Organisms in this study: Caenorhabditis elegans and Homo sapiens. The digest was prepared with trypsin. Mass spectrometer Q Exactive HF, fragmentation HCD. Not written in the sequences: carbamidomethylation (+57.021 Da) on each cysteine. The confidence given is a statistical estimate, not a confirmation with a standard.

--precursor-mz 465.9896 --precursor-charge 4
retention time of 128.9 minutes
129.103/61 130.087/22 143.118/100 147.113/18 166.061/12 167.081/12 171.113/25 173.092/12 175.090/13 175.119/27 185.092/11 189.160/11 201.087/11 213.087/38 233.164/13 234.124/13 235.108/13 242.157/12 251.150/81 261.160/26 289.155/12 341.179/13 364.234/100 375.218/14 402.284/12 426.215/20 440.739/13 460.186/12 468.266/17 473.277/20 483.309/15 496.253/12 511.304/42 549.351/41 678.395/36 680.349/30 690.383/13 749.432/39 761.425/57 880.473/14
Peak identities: 147.113 is y1 +K; 402.284 is y3 +VR; 549.351 is y4 +F; 678.395 is y5 +E; 749.432 is y6 +A; 375.218 is y6++; 880.473 is y7 +M; 440.739 is y7++; 251.150 is b2 +LH; 364.234 is b3 +L; 511.304 is b4 +F; 129.103 is y1-H2O; 130.087 is y1-NH3; 496.253 is y8-H2O++; 483.309 is a4; 173.092 is int(AE-CO); 185.092 is int(PD-CO); 201.087 is int(AE); 213.087 is int(PD); 233.164 is int(LF-CO); 261.160 is int(LF)
Candidates, best first:
* LHLFPDEEMAEFVRK (99%)
Mods: none
Elemental formula: C85H129N21O24S
Mass error: +2.8 ppm
Share of listed intensity explained: 59%
Bond coverage: 9 of 14
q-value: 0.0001
From protein: Ribosomal protein L13 (mrpl-13, Q95QL2)
Observed mass: 1859.929 Da
Residues the ladder does not order: L1-H2, P5-E8, V13-R14